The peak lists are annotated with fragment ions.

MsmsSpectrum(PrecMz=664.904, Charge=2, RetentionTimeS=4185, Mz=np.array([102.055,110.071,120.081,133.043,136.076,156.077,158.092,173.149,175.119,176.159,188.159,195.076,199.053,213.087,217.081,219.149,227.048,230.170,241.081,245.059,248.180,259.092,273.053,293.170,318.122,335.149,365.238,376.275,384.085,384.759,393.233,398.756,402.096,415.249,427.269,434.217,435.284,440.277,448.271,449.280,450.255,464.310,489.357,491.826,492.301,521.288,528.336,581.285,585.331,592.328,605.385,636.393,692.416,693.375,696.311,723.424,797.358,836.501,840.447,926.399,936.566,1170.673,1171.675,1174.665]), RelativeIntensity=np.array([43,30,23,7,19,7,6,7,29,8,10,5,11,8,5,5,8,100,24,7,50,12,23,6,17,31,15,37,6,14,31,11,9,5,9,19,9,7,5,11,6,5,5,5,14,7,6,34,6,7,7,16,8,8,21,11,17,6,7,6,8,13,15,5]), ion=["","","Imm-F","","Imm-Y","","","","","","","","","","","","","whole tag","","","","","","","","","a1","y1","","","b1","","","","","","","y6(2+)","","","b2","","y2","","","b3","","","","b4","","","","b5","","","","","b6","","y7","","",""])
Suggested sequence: [+229.1629]-YGAATFIK[+229.1629], 0.99
Modifications: a TMT 6/10/11-plex tag on the N-terminus and a TMT 6/10/11-plex tag on K8 | Cleavages seen: 7 of 7 | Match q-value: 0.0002 | Protein's organism: Bos taurus | Residues whose order the peaks leave open: none
Probably co-isolated: [+229.1629]-YVLSPYK[+229.1629]/2 at m/z 664.40, with 492.30: b2; 605.39: b3; 636.39: y3; 692.42: b4; 723.42: y4; 836.50: y5

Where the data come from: The sample is from Bos taurus. Protein digestion was performed with trypsin. Instrument | Q Exactive Plus.